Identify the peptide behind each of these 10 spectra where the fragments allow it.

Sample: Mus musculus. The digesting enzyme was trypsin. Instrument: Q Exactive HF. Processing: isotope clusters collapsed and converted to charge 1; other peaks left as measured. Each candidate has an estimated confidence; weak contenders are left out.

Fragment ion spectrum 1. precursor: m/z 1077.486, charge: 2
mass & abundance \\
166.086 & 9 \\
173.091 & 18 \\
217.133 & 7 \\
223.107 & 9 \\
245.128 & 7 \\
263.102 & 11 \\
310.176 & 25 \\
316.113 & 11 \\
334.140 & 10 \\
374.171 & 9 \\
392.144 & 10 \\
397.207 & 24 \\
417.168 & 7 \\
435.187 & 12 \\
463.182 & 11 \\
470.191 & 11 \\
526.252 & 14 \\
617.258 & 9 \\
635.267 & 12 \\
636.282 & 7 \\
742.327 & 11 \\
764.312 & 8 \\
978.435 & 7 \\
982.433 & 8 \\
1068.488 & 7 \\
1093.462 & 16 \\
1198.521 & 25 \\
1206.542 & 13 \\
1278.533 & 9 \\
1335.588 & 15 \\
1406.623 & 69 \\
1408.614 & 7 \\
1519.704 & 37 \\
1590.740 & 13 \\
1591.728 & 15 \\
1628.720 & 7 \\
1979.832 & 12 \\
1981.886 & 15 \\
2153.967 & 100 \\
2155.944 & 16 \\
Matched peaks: 2153.967: parent | 1406.623: y(12) | 1519.704: y(13) | 310.176: y(2) | 1198.521: b(11) | 397.207: y(3) | 173.091: b(2) | 1093.462: y(9) | 1335.588: y(11) | 1981.886: y(17) | 526.252: y(4) | 1206.542: y(10) | 1590.740: y(14) | 435.187: b(4) | 635.267: b(6) | 463.182: internal-AFDE | 316.113: internal-DEA | 742.327: y(6) | 263.102: internal-FD | 392.144: internal-FDE | 334.140: internal-AFD | 617.258: b(6)-H2O | 982.433: y(17)-H2O++ | 1628.720: b(15) | 1068.488: parent-H2O++
Matches:
* TAFDEAIAELDTLSEESYK plus a sodium ion in place of a proton (+21.982 Da), site not determined (0.90)
Precursor neutral mass: 2152.957 Da

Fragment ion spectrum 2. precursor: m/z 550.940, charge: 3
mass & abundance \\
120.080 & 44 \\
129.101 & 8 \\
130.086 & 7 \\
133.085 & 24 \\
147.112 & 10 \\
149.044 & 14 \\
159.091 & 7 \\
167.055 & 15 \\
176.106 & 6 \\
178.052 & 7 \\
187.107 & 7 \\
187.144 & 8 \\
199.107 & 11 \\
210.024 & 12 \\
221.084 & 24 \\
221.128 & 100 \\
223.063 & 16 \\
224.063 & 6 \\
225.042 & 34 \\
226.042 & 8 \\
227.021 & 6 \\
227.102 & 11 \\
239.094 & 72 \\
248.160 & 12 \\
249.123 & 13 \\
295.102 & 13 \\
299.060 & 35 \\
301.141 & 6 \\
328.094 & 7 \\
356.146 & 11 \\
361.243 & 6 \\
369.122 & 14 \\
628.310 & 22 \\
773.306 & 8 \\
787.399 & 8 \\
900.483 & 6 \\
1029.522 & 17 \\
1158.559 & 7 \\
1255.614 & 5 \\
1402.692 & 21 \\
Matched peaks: 221.128: a(2) | 120.080: F immonium | 628.310: y(11)++ | 1402.692: y(12) | 1029.522: y(9) | 249.123: b(2) | 248.160: y(2) | 199.107: internal-PE-CO | 227.102: internal-PE | 147.112: y(1) | 129.101: y(1)-H2O | 773.306: b(6) | 1158.559: y(10) | 130.086: y(1)-NH3 | 361.243: y(3) | 1255.614: y(11)
Matches:
* TFFPEEISSMVLTK + a sodium ion in place of a proton (+21.982 Da) (site open) (0.90)
Precursor neutral mass: 1649.798 Da

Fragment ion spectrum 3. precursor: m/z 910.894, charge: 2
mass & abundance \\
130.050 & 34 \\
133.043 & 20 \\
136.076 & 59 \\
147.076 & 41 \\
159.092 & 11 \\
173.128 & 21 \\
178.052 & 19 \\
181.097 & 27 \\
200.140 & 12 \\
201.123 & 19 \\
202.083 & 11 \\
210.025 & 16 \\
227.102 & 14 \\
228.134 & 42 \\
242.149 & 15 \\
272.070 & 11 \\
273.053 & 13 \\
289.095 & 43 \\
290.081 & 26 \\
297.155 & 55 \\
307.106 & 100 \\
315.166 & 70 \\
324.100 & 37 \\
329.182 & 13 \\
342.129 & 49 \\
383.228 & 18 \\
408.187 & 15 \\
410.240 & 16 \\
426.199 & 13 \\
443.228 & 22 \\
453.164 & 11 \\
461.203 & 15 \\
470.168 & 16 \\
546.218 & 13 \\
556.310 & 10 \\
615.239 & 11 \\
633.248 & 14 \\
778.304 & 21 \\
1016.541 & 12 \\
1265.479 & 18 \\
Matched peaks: 307.106: y(2) | 315.166: b(3) | 136.076: Y immonium | 297.155: b(3)-H2O | 342.129: internal-PED | 289.095: y(2)-H2O | 228.134: b(2) | 147.076: y(1) | 324.100: internal-YC[Carbamidomethyl] | 130.050: y(1)-NH3 | 290.081: y(2)-NH3 | 443.228: internal-NSLQ | 173.128: internal-SL-CO | 133.043: C(cam) immonium | 201.123: internal-SL | 1265.479: y(10) | 410.240: b(4)-H2O | 470.168: y(3) | 242.149: internal-LQ | 227.102: internal-PE | 633.248: internal-PEDFGS | 329.182: internal-SLQ | 546.218: internal-PEDFG | 200.140: a(2) | 202.083: internal-NS | 556.310: b(5)
Matches:
* INSLQPEDFGSYYC[Carbamidomethyl]Q (0.90)
Matched intensity: 79%
Precursor neutral mass: 1819.773 Da
Order not shown by the fragments: I1-N2, L4-Q5, P6-Y12

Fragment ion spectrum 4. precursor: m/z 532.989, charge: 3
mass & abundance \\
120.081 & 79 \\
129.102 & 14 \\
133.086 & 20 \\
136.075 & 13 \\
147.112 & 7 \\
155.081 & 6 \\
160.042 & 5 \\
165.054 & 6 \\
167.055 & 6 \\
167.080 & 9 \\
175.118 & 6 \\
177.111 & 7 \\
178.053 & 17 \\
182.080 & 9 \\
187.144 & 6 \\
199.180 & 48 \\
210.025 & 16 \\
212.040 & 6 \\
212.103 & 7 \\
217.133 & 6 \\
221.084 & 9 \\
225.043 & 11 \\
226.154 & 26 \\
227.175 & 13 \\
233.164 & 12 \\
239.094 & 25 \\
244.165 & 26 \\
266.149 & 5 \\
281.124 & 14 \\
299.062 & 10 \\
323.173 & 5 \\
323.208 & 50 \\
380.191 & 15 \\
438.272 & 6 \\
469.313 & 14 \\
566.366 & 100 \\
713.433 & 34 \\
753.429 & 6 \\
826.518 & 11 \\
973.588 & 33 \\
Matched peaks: 566.366: y(5) | 120.081: F immonium | 323.208: b(4)-H2O | 199.180: a(2) | 713.433: y(6) | 973.588: y(8) | 226.154: y(2)-H2O | 244.165: y(2) | 129.102: y(1)-H2O | 469.313: y(4) | 227.175: b(2) | 826.518: y(7) | 147.112: y(1) | 212.103: internal-GGP | 438.272: b(5) | 155.081: internal-GP | 753.429: b(8)-H2O
Matches:
* ILGGPSVFIFPPKPK (0.65)
* LLGGPSVFIFPPKPK (0.20)
* LLGGPSVFLFPPKPK (0.10)
Precursor neutral mass: 1595.945 Da

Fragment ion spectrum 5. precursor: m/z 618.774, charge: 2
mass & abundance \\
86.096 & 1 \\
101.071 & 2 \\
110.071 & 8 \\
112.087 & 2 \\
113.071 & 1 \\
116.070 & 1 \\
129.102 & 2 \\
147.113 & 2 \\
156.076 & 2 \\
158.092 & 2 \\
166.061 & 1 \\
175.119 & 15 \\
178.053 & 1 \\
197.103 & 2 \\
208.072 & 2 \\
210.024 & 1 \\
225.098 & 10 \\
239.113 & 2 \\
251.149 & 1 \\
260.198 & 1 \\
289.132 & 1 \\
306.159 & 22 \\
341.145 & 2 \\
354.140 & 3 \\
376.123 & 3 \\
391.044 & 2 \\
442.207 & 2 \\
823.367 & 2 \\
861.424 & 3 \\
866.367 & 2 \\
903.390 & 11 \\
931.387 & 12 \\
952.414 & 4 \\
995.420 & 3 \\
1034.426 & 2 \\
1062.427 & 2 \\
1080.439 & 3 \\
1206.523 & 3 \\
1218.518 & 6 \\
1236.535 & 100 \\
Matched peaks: 1236.535: parent | 306.159: y(2) | 175.119: y(1) | 931.387: b(8) | 903.390: a(8) | 225.098: b(2) | 110.071: H immonium | 861.424: y(7) | 995.420: y(8)-NH3 | 376.123: b(3) | 1034.426: a(9) | 112.087: R-NH3 immonium | 158.092: y(1)-NH3 | 1062.427: b(9) | 101.071: Q immonium | 197.103: a(2) | 289.132: y(2)-NH3
Matches:
* SHEAQVQEMR with a sodium ion in place of a proton (+21.982 Da); the site is not settled (0.40)
Precursor neutral mass: 1235.533 Da

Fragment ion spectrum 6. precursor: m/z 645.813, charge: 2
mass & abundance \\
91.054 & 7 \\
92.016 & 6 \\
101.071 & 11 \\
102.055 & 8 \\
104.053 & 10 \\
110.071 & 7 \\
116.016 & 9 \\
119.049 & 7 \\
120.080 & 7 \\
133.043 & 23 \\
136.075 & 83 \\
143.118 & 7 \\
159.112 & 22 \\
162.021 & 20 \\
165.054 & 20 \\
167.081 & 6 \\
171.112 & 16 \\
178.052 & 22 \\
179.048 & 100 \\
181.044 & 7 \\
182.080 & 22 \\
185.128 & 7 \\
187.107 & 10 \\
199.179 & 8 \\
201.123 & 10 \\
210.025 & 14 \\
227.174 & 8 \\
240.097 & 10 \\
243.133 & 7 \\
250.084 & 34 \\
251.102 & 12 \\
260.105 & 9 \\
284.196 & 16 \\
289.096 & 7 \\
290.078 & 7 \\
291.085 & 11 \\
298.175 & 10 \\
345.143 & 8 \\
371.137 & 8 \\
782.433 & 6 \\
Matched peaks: 179.048: y(1) | 250.084: y(2) | 133.043: C(cam) immonium | 284.196: b(3) | 171.112: b(2) | 101.071: Q immonium | 104.053: M immonium | 102.055: E immonium | 143.118: a(2) | 782.433: b(7)
Matches:
* VALLEQQMQAC[Carbamidomethyl] (0.99)
Matched intensity: 37%
Precursor neutral mass: 1289.611 Da
Order not shown by the fragments: V1-A2, L4-Q7, M8-Q9

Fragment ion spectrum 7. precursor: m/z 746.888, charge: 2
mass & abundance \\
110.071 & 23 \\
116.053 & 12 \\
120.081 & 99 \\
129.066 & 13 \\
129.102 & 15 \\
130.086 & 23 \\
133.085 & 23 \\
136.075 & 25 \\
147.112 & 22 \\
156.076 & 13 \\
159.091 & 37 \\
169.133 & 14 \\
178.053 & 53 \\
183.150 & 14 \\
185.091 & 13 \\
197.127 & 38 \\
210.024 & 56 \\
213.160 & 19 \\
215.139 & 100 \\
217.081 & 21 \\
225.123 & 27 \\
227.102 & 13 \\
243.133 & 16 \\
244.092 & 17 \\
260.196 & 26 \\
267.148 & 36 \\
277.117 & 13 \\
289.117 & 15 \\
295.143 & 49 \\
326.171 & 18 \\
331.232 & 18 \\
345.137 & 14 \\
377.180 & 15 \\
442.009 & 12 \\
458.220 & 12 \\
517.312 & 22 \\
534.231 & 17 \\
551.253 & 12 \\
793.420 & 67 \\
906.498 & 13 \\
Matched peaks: 215.139: a(2) | 120.081: F immonium | 793.420: y(6) | 159.091: W immonium | 225.123: b(2)-H2O | 260.196: y(2) | 130.086: y(1)-NH3 | 147.112: y(1) | 517.312: y(4) | 217.081: internal-TD | 326.171: b(3)-H2O | 331.232: y(3) | 534.231: internal-FEWA | 244.092: internal-DQ | 243.133: b(2) | 129.102: y(1)-H2O | 345.137: internal-TDQ | 906.498: y(7) | 277.117: internal-FE | 458.220: internal-LTDQ
Matches:
* ELTDQIFEWALK (0.99)
Matched intensity: 56%
Precursor neutral mass: 1491.761 Da
Order not shown by the fragments: E1-L2, T3-Q5, F7-E8

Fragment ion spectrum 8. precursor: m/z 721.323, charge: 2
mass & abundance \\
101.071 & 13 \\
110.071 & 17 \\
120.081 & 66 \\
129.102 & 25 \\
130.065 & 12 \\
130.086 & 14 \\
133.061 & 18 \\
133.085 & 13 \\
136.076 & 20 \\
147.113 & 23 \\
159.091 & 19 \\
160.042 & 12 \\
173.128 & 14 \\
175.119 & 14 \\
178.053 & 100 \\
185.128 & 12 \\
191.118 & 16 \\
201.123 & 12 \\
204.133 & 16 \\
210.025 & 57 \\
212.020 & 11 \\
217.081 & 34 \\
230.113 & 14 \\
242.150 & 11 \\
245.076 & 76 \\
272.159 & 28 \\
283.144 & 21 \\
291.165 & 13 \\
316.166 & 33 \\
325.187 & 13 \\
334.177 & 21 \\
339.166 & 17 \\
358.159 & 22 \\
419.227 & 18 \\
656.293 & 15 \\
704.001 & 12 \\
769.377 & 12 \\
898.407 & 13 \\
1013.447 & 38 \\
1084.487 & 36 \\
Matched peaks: no assignments
Matches: unidentified
Precursor neutral mass: 1440.631 Da

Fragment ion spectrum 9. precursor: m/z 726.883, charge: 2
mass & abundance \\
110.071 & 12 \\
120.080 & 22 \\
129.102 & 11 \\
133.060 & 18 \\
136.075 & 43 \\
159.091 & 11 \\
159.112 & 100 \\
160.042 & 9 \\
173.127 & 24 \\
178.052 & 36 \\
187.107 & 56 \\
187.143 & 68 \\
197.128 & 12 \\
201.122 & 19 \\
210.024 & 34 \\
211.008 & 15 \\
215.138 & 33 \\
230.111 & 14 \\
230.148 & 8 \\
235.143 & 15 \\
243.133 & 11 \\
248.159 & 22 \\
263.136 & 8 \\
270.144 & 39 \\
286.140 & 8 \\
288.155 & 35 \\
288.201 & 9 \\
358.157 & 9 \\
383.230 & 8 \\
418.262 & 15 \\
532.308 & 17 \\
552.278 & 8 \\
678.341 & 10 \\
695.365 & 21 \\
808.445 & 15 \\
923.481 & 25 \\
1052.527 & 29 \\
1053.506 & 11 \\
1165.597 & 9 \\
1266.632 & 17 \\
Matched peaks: 159.112: a(2) | 187.143: internal-TL-CO | 187.107: b(2) | 136.075: Y immonium | 270.144: b(3)-H2O | 288.155: b(3) | 215.138: internal-TL | 1052.527: y(9) | 923.481: y(8) | 173.127: internal-VT-CO | 248.159: y(2) | 695.365: y(6) | 201.122: internal-VT | 532.308: y(5) | 808.445: y(7) | 418.262: y(4) | 197.128: internal-TL-H2O | 129.102: y(1)-H2O | 243.133: internal-LE | 678.341: y(6)-NH3 | 358.157: internal-LED | 1165.597: y(10) | 383.230: b(4)-H2O | 230.148: y(2)-H2O
Matches:
* SVTLEDLYNGITK (0.99)
Matched intensity: 72%
Precursor neutral mass: 1451.751 Da
Order not shown by the fragments: S1-V2, G10-I11, T12-K13

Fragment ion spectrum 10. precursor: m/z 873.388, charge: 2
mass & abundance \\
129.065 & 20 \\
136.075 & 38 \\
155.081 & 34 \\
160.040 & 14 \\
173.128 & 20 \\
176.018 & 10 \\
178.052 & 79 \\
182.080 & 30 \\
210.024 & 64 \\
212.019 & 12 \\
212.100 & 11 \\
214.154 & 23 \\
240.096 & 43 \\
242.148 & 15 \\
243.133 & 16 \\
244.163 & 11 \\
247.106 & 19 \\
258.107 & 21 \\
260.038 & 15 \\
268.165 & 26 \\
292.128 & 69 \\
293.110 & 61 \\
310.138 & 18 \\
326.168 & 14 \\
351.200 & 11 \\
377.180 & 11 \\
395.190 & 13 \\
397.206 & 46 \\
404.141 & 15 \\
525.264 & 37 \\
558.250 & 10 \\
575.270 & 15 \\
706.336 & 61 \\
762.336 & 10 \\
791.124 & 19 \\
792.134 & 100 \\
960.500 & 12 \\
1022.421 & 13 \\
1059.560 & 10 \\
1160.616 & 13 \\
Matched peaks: 292.128: y(2)-H2O | 293.110: y(2)-NH3 | 706.336: y(6) | 397.206: internal-PGLE | 136.075: Y immonium | 525.264: internal-PGLEQ | 182.080: y(1) | 268.165: internal-PGL | 214.154: a(2) | 310.138: y(2) | 242.148: b(2) | 326.168: b(3)-NH3 | 1022.421: b(9)-H2O | 762.336: b(7)-NH3
Matches:
* QITSYGETC[Carbamidomethyl]PGLEQY (0.90)
Matched intensity: 43%
Precursor neutral mass: 1744.761 Da
Order not shown by the fragments: Q1-I2, T3-C9, P10-E13